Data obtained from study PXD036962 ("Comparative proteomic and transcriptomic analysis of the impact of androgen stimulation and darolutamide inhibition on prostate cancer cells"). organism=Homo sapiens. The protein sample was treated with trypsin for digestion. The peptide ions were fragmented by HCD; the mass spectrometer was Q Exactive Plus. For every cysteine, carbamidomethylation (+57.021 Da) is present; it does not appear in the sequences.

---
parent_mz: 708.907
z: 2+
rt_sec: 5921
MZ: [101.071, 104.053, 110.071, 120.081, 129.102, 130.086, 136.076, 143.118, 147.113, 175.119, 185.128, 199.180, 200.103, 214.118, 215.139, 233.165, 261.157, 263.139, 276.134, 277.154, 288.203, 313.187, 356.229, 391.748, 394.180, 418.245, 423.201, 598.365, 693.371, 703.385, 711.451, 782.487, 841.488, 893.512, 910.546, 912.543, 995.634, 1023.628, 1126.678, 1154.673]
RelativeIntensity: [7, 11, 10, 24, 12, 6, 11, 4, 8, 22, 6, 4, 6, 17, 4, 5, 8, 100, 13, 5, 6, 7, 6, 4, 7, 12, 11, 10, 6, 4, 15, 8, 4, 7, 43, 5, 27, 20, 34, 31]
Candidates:
  RLNTILAQIMPF, 0.99
Calculated monoisotopic mass: 1415.7959 Da | Bond coverage: 6 of 11 | From protein: Transducin-like enhancer protein 3 (TLE3, Q04726) | Location: 84-95 | Protein's organism: Homo sapiens | Measured neutral mass: 1415.799 Da | Specificity: one end was not made by the enzyme | Stretches of unproven order: R1-I5, P11-F12
Annotation:
263.14 y2
910.55 b8
1126.68 a10
1154.67 b10
995.63 a9
120.08 immonium F
1023.63 b9
711.45 b6
104.05 immonium M
598.37 b5
782.49 b7
101.07 immonium Q
394.18 y3
893.51 b8-NH3
313.19 internal-LAQ
356.23 b6 2+
185.13 internal-LA
200.10 internal-AQ
215.14 internal-TI
391.75 b7 2+